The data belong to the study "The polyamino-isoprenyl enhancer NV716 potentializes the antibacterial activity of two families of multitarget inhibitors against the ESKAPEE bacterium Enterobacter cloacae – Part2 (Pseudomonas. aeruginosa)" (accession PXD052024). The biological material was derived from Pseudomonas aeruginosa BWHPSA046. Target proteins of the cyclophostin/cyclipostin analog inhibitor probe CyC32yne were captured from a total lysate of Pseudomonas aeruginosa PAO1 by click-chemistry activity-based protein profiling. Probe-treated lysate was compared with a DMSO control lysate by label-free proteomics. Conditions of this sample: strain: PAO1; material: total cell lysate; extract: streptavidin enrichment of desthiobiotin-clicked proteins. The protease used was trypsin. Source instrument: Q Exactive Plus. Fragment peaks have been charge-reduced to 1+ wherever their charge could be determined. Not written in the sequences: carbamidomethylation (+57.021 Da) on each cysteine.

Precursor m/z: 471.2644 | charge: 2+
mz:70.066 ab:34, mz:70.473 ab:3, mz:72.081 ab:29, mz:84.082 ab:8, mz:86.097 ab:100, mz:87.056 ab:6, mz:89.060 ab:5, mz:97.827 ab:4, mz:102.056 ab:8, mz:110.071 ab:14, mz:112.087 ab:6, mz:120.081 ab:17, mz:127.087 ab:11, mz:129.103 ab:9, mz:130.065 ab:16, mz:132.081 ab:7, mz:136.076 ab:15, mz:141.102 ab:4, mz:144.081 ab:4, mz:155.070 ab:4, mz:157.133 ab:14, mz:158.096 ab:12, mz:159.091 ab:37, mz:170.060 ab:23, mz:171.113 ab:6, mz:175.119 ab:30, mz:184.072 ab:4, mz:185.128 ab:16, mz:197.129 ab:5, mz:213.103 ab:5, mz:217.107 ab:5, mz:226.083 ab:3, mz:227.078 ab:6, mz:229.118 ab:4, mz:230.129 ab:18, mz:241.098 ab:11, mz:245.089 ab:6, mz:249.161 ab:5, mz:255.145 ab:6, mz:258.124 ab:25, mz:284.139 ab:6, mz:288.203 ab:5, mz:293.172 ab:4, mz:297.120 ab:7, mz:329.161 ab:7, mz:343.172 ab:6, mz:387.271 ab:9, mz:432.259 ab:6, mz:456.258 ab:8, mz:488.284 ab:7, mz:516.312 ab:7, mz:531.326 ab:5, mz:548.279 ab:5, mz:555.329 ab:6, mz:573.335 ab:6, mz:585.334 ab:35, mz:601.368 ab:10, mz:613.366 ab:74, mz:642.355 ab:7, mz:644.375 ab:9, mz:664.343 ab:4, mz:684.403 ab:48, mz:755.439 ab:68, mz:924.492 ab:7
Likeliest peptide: WAAPEVLR (confidence 0.99)
Modified residues: none | Molecular formula: C44H68N12O11 | Error: +1.3 ppm | Matched intensity: 57% | Cleavages seen: 7 of 7 | Precursor neutral mass: 940.514 Da | Order taken from the database: none
Assignments: 86.097 [imm. L/I], 613.366 [y5+], 755.439 [y7+], 684.403 [y6+], 159.091 [imm. W], 70.066 [imm. P], 175.119 [y1+], 72.081 [imm. V], 258.124 [b2+], 230.129 [a2+], 387.271 [y3+], 102.056 [imm. E], 329.161 [b3+], 516.312 [y4+], 112.087 [imm. R-NH3], 288.203 [y2+], 229.118 [internal-EV]